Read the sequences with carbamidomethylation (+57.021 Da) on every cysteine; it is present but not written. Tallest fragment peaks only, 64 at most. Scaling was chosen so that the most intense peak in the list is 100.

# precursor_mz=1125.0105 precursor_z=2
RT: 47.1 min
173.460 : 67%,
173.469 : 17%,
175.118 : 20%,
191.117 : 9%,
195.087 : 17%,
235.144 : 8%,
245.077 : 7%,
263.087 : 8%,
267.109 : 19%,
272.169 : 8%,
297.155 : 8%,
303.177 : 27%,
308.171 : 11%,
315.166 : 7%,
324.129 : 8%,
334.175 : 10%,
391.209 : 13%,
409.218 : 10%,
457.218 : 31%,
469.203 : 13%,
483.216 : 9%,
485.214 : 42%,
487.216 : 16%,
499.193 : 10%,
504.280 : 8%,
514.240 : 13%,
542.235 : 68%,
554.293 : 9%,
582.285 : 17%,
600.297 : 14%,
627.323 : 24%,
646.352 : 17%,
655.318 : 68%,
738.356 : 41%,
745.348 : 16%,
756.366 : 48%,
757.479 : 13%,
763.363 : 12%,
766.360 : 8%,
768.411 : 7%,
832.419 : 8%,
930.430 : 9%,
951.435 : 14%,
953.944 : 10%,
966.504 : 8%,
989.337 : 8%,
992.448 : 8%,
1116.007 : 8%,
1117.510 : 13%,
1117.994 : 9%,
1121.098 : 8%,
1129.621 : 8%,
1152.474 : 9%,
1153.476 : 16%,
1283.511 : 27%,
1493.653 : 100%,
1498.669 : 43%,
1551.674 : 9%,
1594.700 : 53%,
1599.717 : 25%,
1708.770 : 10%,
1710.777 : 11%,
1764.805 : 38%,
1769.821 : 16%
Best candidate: AFEHGITPIMCCGETLEQR [high, 99%]
Mods: only the fixed ones
Chemical formula: C94H149N27O31S3
Matched intensity: 60%
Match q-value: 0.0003
Neutral mass: 2248.006 Da
Matched peaks: y1 175.118, a2 191.117, internal HG 195.087, internal EH 267.109, y2 303.177, internal HGI 308.171, internal EHG 324.129, internal HGIT 409.218, a4 457.218, b4 485.214, a5 514.240, b5 542.235, a6 627.323, y5 646.352, b6 655.318, b7-H2O 738.356, b7 756.366, y7 832.419, y16++ 951.435, b9 966.504, y8 992.448, precursor-H2O++ 1116.007, y9 1152.474, y10 1283.511, y12 1493.653, y13 1594.700, y15 1764.805

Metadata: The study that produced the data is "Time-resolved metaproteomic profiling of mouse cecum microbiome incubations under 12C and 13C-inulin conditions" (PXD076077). Protease used: trypsin. Fragment spectra were generated by HCD and measured on Orbitrap Fusion.